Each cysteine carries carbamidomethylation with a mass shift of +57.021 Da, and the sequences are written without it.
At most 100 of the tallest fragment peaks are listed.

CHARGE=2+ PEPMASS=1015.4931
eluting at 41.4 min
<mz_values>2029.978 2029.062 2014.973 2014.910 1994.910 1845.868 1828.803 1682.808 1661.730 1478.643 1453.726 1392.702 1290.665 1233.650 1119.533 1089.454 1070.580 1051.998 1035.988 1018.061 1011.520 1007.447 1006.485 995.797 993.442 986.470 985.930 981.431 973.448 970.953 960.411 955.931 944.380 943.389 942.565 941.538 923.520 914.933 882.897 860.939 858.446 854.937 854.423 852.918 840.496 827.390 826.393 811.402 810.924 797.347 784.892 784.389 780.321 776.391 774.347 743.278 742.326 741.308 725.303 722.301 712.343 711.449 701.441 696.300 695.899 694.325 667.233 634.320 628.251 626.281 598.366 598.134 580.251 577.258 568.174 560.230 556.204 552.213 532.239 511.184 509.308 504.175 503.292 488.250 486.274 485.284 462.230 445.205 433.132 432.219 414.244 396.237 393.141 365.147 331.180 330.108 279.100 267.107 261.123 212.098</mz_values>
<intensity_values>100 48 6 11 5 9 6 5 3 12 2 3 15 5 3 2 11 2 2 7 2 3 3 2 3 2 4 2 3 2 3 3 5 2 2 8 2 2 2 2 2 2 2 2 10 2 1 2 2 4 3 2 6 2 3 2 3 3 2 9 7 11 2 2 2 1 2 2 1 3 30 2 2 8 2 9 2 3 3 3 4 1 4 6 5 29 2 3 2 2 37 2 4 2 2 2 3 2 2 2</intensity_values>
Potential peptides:
1. AIYDNYGYETEILAAS[Dehydrated]VR, 0.85
2. other, 0.15
Modifications: dehydration on S16; Formula: C92H136N22O30; Mass error: -3.8 ppm; Cleavages seen: 13 of 17; Measured neutral mass: 2028.972 Da
Ions assigned: {"int. YDN": 393.141, "y4-H2O": 396.237, "y4": 414.244, "b4-H2O": 445.205, "y5": 485.284, "int. YDNY": 556.204, "b5-NH3": 560.230, "b5": 577.258, "y6": 598.366, "y7": 711.449, "b6-H2O": 722.301, "b7-NH3": 780.321, "y14^2": 784.389, "y14^2+i": 784.892, "b7": 797.347, "y8": 840.496, "y16-NH3^2": 914.933, "y9-H2O": 923.520, "y9": 941.538, "b8-NH3": 943.389, "b8": 960.411, "precursor-H2O^2": 1006.485, "y10": 1070.580, "b9": 1089.454, "y11": 1233.650, "y12": 1290.665, "y13": 1453.726, "y15": 1682.808, "y16": 1845.868, "precursor": 2029.978}

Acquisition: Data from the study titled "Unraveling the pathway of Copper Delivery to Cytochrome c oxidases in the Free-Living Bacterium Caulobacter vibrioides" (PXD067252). The sample derives from Caulobacter vibrioides NA1000. The sample: strain: NA1000; material: whole cells. Proteins were subjected to digestion with trypsin. Instrument of acquisition: timsTOF Pro.